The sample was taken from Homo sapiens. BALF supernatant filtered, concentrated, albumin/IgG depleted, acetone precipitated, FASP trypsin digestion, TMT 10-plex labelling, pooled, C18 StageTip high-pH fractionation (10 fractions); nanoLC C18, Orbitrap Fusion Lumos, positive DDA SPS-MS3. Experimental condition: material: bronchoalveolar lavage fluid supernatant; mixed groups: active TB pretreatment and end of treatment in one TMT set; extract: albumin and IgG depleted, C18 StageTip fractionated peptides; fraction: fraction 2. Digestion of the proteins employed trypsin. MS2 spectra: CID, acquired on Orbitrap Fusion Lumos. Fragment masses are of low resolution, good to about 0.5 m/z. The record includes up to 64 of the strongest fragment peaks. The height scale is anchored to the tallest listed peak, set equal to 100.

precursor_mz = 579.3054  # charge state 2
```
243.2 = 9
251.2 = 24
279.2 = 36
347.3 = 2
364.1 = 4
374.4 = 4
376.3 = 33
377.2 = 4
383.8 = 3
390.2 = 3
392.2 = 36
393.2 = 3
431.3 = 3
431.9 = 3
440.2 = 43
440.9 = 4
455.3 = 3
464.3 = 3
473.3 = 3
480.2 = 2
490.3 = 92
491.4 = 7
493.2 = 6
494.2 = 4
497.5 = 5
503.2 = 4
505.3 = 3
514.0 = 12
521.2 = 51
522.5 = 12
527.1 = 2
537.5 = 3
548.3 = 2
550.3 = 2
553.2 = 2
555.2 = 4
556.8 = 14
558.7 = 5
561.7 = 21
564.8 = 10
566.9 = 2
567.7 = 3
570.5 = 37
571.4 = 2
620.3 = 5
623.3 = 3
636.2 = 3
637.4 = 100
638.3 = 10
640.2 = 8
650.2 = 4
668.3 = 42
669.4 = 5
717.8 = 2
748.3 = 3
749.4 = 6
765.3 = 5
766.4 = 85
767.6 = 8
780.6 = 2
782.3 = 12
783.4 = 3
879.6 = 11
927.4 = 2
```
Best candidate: DYIEFNK(tmt) (98%)
PTMs: a TMT 6/10/11-plex tag on K7; Explained intensity: 81%; Cleavages seen: 5 of 6; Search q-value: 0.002; Taxon: Homo sapiens; Stretches of unproven order: D1-Y2
Peak assignments: 637.4 = y3+ | 490.3 = y2+ | 766.4 = y4+ | 521.2 = b4+ | 440.2 = y5++ | 668.3 = b5+ | 570.5 = prec-H2O++ | 279.2 = b2+ | 392.2 = b3+ | 376.3 = y1+ | 251.2 = a2+ | 782.3 = b6+ | 879.6 = y5+ | 638.3 = y3+ iso1 | 640.2 = a5+ | 767.6 = y4+ iso1 | 491.4 = y2+ iso1 | 749.4 = y4-NH3+ | 493.2 = a4+ | 620.3 = y3-NH3+ | 669.4 = b5+ iso1 | 765.3 = b6-NH3+ | 503.2 = b4-H2O+ | 650.2 = b5-H2O+ | 377.2 = y1+ iso1 | 364.1 = a3+ | 473.3 = y2-NH3+ | 783.4 = b6+ iso1 | 393.2 = b3+ iso1 | 748.3 = y4-H2O+